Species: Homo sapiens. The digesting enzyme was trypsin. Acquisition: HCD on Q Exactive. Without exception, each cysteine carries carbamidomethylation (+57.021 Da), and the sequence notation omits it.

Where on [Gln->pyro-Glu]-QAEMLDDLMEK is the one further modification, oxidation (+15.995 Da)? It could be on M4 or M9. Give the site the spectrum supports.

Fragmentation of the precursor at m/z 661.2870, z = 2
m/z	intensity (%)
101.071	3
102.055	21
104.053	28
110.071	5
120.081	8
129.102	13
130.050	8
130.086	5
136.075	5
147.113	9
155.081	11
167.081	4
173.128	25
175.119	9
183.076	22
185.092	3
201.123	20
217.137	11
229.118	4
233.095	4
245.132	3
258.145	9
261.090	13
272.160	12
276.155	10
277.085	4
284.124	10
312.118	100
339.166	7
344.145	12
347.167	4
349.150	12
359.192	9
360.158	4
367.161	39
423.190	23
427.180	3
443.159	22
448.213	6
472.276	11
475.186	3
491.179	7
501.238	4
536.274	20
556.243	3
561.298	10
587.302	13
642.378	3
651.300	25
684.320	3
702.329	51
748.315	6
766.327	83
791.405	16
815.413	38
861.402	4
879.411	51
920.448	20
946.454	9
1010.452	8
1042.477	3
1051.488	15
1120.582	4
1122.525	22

M9 carries the modification: [Gln->pyro-Glu]-QAEMLDDLM[Oxidation]EK. y5 at 651.300, y6 at 766.327 and y7 at 879.411 can be matched with the modification on M9, but not with it on M4.

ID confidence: 0.99
Peak assignments: y1 (147.11) | y2 (276.16) | y3 (423.19) | y4 (536.27) | y5 (651.30) | y6 (766.33) | y7 (879.41) | y8 (1010.45) | b2 (183.08) | b3 (312.12) | b4 (443.16) | b5 (556.24) | y1-H2O (129.10) | y1-NH3 (130.09) | y2-H2O (258.15) | y3-CH4SO (359.19) | y4-CH4SO (472.28) | y5-CH4SO (587.30) | y6-CH4SO (702.33) | y6-H2O (748.32) | y7-CH4SO (815.41) | y7-H2O (861.40) | y8-CH4SO (946.45) | a2 (155.08) | a3 (284.12) | internal-LD-CO (201.12) | internal-ML-CO (217.14) | internal-LD (229.12) | internal-EM-CO (233.10) | internal-ML (245.13) | internal-EM (261.09) | internal-M[Oxidation]E (277.09) | internal-LDD (344.15) | internal-MLD (360.16) | internal-MLDD (475.19) | internal-DDLM[Oxidation] (491.18) | Q immonium (101.07) | E immonium (102.06) | M immonium (104.05)